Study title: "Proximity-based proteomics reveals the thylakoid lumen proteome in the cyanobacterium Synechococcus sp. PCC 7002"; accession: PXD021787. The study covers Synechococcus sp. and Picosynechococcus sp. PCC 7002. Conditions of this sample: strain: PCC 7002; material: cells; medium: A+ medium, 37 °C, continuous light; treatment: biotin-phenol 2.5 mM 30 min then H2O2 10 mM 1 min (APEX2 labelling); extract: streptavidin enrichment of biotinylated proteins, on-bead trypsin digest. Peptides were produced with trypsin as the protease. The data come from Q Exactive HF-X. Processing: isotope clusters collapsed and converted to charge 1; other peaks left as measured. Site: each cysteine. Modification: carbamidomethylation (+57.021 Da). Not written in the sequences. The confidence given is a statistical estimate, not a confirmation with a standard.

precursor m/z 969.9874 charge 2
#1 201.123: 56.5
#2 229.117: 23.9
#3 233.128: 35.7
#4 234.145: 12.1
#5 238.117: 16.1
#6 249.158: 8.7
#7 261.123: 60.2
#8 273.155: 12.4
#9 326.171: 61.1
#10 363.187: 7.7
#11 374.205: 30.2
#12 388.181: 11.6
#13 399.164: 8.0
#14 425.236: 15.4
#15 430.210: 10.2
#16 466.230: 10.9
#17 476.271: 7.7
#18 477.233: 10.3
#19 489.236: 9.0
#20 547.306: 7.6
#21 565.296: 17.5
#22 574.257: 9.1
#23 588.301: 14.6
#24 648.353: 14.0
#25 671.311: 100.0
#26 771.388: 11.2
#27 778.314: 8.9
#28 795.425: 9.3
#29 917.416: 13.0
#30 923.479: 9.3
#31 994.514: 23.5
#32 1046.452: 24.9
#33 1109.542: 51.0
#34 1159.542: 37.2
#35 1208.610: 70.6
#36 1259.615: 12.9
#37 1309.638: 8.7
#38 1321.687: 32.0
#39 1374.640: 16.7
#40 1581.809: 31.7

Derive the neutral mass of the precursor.
Computed: 1937.960 Da. Method: (m/z − 1.00728) × 2.

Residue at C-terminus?
Lysine [K].

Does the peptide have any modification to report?
Negative.

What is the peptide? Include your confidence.
DIEPYIVDAQFTALESK (firm)

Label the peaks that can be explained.
1208.610 is y11, 261.123 is PY internal, 201.123 is a2, 1109.542 is y10, 233.128 is PY-28 internal, 1321.687 is y12, 1581.809 is y14, 374.205 is PYI internal, 229.117 is b2, 994.514 is y9, 1374.640 is b12-18, 588.301 is PYIVD internal, 648.353 is y6, 234.145 is y2, 795.425 is y7, 923.479 is y8, 476.271 is y4, 363.187 is y3, 547.306 is y5